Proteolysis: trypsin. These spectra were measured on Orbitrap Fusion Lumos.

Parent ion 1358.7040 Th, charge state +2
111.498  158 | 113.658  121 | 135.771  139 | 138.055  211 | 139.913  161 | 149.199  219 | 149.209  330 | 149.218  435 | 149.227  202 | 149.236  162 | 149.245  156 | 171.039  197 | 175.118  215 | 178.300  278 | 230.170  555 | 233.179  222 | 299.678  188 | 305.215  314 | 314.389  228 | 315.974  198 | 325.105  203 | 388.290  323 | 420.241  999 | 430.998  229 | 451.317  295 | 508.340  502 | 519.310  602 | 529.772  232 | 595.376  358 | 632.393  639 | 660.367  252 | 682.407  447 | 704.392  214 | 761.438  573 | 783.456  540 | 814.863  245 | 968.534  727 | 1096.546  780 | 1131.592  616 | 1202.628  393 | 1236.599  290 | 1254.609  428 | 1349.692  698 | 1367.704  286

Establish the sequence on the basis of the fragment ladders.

The precursor appears at m/z 1358.7040 with charge 2+; its neutral mass is 2715.393 Da.

y ions read from the C-terminal end; the starting point is water plus a proton (19.018):
y1 451.317: +432.299 = K(+304.21)
y2 508.340: +57.023 = G
y3 595.376: +87.036 = S
y4 682.407: +87.031 = S
y5 783.456: +101.049 = T
y7 968.534: +185.078 = possibly A + N, or G + Q
y8 1131.592: +163.058 = Y
y9 1202.628: +71.036 = A
y10 1349.692: +147.064 = F
What remains between the final y ion and the whole peptide (MH+)? 1366.71 = a gap that this step does not resolve

b ladder from the N-terminus, baseline proton = 1.007:
b1 420.241: +419.234 = D with the terminal +304.21
b2 519.310: +99.069 = V
b3 632.393: +113.083 = L/I
b4 761.438: +129.045 = E
b? 1096.546: +335.108 = a gap that this step does not resolve
b? 1254.609: +158.063 = possibly A + S, or G + T
b? 1367.704: +113.095 = L/I

The steps fix (tmtpro)-DVLE<335.108><158.063>LFAY<185.078>TSSGK(tmtpro), where a mass stands for residues that they leave open. I and L are not distinguished.

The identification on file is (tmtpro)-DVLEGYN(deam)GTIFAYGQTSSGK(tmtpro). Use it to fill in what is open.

Gap 335.108 -> GYN(deam) (335.112)
Gap 158.063 -> GT (158.069)
Gap 185.078 -> GQ (185.080)
Whole peptide: calculated 2715.389 Da, measured 2715.393.

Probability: 0.98
Explained peaks: 420.241 (b1), 1096.546 (b7), 968.534 (y7), 1349.692 (y10), 632.393 (b3), 1131.592 (y8), 519.310 (b2), 761.438 (b4), 783.456 (y5), 508.340 (y2), 682.407 (y4), 1254.609 (b9), 1202.628 (y9), 595.376 (y3), 305.215 (cleaved tag), 451.317 (y1), 1236.599 (b9-H2O), 1367.704 (b10)